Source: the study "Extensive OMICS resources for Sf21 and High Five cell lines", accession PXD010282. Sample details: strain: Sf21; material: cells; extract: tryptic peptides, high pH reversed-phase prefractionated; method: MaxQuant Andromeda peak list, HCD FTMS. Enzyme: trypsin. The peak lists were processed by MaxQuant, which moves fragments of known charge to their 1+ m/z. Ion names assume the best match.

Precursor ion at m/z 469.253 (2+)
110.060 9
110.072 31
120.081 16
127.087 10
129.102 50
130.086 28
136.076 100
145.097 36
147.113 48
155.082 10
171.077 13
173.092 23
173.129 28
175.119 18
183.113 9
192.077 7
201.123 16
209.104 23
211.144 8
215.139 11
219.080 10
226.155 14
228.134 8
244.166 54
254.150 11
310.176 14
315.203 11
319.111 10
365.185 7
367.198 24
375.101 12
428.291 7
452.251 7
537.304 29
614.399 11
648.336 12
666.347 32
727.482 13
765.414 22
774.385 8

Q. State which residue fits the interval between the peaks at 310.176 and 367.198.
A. The step is 57.022; glycine (G) has residue mass 57.021 and matches it.

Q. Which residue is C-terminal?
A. K, that is, lysine.

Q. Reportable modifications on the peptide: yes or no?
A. No, none to report.

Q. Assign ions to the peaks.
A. 129.102 -> y_1-H2O+, 130.086 -> y_1-NH3+, 136.076 -> imm Y, 145.097 -> a_2+, 147.113 -> y_1+, 155.082 -> b_2-H2O+, 173.092 -> b_2+, 173.129 -> internal TV-CO, 183.113 -> internal TV-H2O, 201.123 -> internal TV, 228.134 -> internal GLG, 244.166 -> a_3+, 254.150 -> b_3-H2O+, 310.176 -> y_2+, 367.198 -> y_3+, 537.304 -> y_5+, 648.336 -> y_6-H2O+, 666.347 -> y_6+, 765.414 -> y_7+

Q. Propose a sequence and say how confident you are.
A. ATVEGLGYK
Est. probability: 99%

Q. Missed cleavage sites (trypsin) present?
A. No, none.